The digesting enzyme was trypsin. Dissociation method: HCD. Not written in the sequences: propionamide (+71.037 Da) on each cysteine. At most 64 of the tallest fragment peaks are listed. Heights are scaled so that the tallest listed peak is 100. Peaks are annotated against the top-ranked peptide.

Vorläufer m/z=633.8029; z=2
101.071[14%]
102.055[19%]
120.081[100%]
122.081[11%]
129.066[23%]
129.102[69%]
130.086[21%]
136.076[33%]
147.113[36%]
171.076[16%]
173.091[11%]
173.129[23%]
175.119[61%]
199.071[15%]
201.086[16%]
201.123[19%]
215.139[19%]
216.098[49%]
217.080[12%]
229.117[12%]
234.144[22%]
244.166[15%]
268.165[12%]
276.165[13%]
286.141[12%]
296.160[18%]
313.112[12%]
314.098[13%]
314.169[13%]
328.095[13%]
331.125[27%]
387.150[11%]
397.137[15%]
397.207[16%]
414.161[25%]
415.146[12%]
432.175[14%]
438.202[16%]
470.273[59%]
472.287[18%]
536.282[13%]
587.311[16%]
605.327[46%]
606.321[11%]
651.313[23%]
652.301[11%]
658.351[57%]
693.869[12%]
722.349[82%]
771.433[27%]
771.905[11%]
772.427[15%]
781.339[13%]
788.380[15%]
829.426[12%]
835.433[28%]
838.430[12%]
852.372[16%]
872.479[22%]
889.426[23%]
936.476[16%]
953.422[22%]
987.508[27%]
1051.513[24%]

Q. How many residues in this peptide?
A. Residue count: 11.

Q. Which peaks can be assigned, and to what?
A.
175.119	y1
276.165	y2
536.282	y4
651.313	y5
722.349	y6
835.433	y7
936.476	y8
1051.513	y9
216.098	b2
331.125	b3
432.175	b4
472.287	y4-CH4SO
587.311	y5-CH4SO
658.351	y6-CH4SO
771.433	y7-CH4SO
872.479	y8-CH4SO
987.508	y9-CH4SO
199.071	b2-NH3
313.112	b3-H2O
314.098	b3-NH3
414.161	b4-H2O
415.146	b4-NH3

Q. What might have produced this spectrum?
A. TNDTIADM[+15.9949]LTR (prob. 99%)